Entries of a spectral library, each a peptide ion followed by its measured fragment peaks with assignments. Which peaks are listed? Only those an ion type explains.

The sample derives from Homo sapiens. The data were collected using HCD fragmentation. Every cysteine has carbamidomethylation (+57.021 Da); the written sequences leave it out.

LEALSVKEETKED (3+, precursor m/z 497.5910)
(215.139 1000) [a2]
(624.820 836) [y11++]
(243.134 599) [b2]
(689.341 452) [y12++]
(532.761 364) [y9++]
(245.077 321) [y2-H2O]
(157.133 277) [int(AL-CO)]
(680.338 234) [y12-H2O++]
(878.409 220) [y7]
(314.171 164) [b3]
(185.128 162) [int(AL)]
(201.087 153) [int(EA)]
(750.316 151) [y6]
(589.801 146) [y10++ isotope]
(615.813 134) [y11-H2O++]
(589.303 127) [y10++]
(492.229 121) [y4]
(439.709 120) [y7++]
(254.149 111) [int(ALS-H2O)]
(272.159 106) [int(ALS)]
(391.179 104) [y3]
(977.469 71) [y8]
(230.150 69) [int(TK)]
(488.239 65) [int(KEET)]
(173.091 63) [int(EA-CO)]
(296.159 52) [b3-H2O]
(621.279 51) [y5]
(240.136 38) [int(KE-H2O)]
(258.146 31) [int(KE)]
(263.088 29) [y2]
Certainty: confident

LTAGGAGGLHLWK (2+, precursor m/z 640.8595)
(1066.578 1000) [y11]
(995.541 824) [y10]
(197.128 731) [b2-H2O]
(187.144 645) [a2]
(810.460 624) [y7]
(333.192 449) [y2]
(215.139 416) [b2]
(938.519 410) [y9]
(583.335 283) [y4]
(533.793 281) [y11++]
(498.274 272) [y10++]
(268.165 237) [b3-H2O]
(881.499 210) [y8]
(584.322 197) [y12++]
(145.097 193) [int(TA-CO)]
(147.113 179) [y1]
(446.276 174) [y3]
(753.439 159) [y6]
(835.441 154) [b10]
(186.087 150) [int(AGG)]
(1167.623 148) [y12]
(173.092 137) [int(TA)]
(469.763 117) [y9++]
(130.086 107) [y1-NH3]
(110.071 103) [immonium H]
(251.150 98) [int(LH)]
(948.526 86) [b11]
(365.193 81) [int(GGLH)]
(230.113 71) [int(TAG)]
(405.734 70) [y7++]
(129.102 69) [y1-H2O]
(696.422 67) [y5]
(441.253 65) [y8++]
(453.245 65) [b6-H2O]
(159.091 64) [immonium W]
(567.292 55) [b8-H2O]
(316.165 52) [y2-NH3]
(257.123 51) [int(AGGA)]
(382.208 50) [b5-H2O]
(287.134 49) [int(TAGG)]
Certainty: confident

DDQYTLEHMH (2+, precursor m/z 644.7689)
(767.346 1000) [y6]
(359.120 894) [b3]
(231.061 834) [b2]
(101.071 772) [immonium Q]
(110.072 721) [immonium H]
(156.077 594) [y1]
(666.302 582) [y5]
(203.067 536) [a2]
(136.076 442) [immonium Y]
(553.220 414) [y4]
(269.106 395) [y2-H2O]
(287.117 370) [y2]
(424.176 370) [y3]
(244.092 188) [int(DQ)]
(102.056 166) [immonium E]
(520.731 150) [y8-H2O++]
Certainty: confident

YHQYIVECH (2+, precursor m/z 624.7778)
(301.130 1000) [b2]
(156.077 538) [y1]
(110.072 403) [immonium H]
(316.108 322) [y2]
(429.188 276) [b3]
(273.135 252) [a2]
(543.244 233) [y8++]
(931.401 200) [y7-NH3]
(820.366 169) [y6]
(445.151 147) [y3]
(544.218 126) [y4]
(948.424 124) [y7]
(298.097 118) [y2-H2O]
(592.251 91) [b4]
(427.140 90) [y3-H2O]
(136.076 81) [immonium Y]
(657.300 80) [y5]
(705.340 79) [b5]
(266.126 75) [int(HQ)]
(804.405 68) [b6]
(930.406 67) [y7-H2O]
(292.130 67) [int(QY)]
(133.043 43) [immonium C(cam)]
(411.178 38) [b3-H2O]
(405.213 37) [int(QYI)]
(389.148 19) [int(VEC)]
(138.066 17) [y1-H2O]
(102.056 15) [immonium E]
(283.119 15) [b2-H2O]
(688.314 11) [b5-NH3]
Certainty: confident

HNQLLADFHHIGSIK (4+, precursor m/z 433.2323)
(380.166 1000) [b3]
(493.250 802) [b4]
(362.156 734) [b3-H2O]
(562.794 559) [y10++]
(110.071 417) [immonium H]
(120.081 389) [immonium F]
(654.391 385) [y6]
(252.108 345) [b2]
(147.112 270) [y1]
(396.229 235) [y7++]
(469.763 219) [y8++]
(130.086 209) [y1-NH3]
(129.102 207) [y1-H2O]
(404.249 206) [y4]
(517.333 182) [y5]
(173.128 163) [int(SI-CO)]
(619.838 157) [y11++ isotope]
(527.275 154) [y9++]
(619.335 149) [y11++]
(791.451 146) [y7]
(465.254 138) [a4]
(285.134 111) [int(FH)]
(471.198 81) [int(ADFH)]
(476.224 68) [b4-NH3]
(260.196 67) [y2]
(606.335 65) [b5]
(553.789 63) [y10-H2O++]
(234.098 58) [b2-H2O]
(247.129 58) [b4++]
(400.160 57) [int(DFH)]
(243.108 53) [int(NQ)]
(201.122 52) [int(SI)]
(347.228 48) [y3]
(251.150 47) [int(HI)]
(300.155 47) [int(LAD)]
(327.700 43) [y6++]
(636.378 42) [y6-H2O]
(275.124 42) [int(HH)]
Certainty: confident

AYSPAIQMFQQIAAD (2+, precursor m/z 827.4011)
(603.314 1000) [b6]
(143.082 508) [int(AA)]
(235.108 492) [b2]
(322.140 482) [b3]
(585.303 478) [b6-H2O]
(136.076 446) [immonium Y]
(205.082 438) [y2]
(731.370 337) [b7]
(207.113 328) [a2]
(490.228 327) [b5]
(1265.601 302) [b11]
(410.240 273) [int(PAIQ)]
(575.317 262) [a6]
(169.097 260) [int(PA)]
(115.087 250) [int(AA-CO)]
(276.115 247) [y3]
(282.181 223) [int(PAI)]
(535.231 216) [int(QMFQ)]
(257.125 212) [int(QQ)]
(134.045 212) [y1]
(256.129 208) [int(SPA)]
(517.273 185) [int(FQQI)]
(120.081 182) [immonium F]
(1051.500 157) [y9]
(404.193 156) [int(FQQ)]
(185.129 152) [int(AI)]
(862.413 151) [b8]
(713.361 146) [b7-H2O]
(313.187 128) [int(AIQ)]
(242.150 122) [int(IQ)]
(472.220 119) [b5-H2O]
(407.174 117) [int(QMF)]
(1137.537 114) [b10]
(645.314 113) [y6]
(627.314 107) [y6-H2O]
(369.212 102) [int(SPAI)]
(141.102 98) [int(PA-CO)]
(419.191 95) [b4]
(462.234 94) [a5]
Certainty: confident